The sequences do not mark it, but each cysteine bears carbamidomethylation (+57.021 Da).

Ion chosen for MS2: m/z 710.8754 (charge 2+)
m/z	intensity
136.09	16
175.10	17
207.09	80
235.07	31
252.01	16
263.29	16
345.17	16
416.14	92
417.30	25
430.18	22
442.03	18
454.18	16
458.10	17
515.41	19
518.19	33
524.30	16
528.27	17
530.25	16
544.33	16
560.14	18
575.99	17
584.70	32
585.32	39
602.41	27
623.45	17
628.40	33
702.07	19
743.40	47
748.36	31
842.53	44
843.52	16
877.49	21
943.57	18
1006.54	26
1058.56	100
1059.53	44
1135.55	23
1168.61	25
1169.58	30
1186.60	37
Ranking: {"SFQN(+0.98)TVDLVIQR": "near certain, 99%"}
Calculated monoisotopic mass: 1419.7358 Da; Error: +0.3 ppm; Intensity explained: 61%; Bonds covered: 9 of 11; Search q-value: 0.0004; Order taken from the database: S1-F2, I10-Q11
Assigned peaks:
  175.10 y1
  416.14 y3
  515.41 y4
  628.40 y5
  743.40 y6
  842.53 y7
  943.57 y8
  1058.56 y9
  530.25 y9²⁺
  1186.60 y10
  235.07 b2
  1168.61 y10-H2O
  1169.58 y10-NH3
  345.17 b3-H2O
  207.09 a2
  702.07 p-H2O²⁺
  417.30 y3 iso1
  843.52 y7 iso1
  1059.53 y9 iso1

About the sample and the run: Taxon: Homo sapiens. The sample: strain: HEK293T; material: cells; treatment: biotin; extract: streptavidin pull-down of biotinylated proteins. Protease: trypsin. MS instrument: Orbitrap Fusion | fragmentation: HCD. The fragment scans are low resolution (about ±0.5 m/z).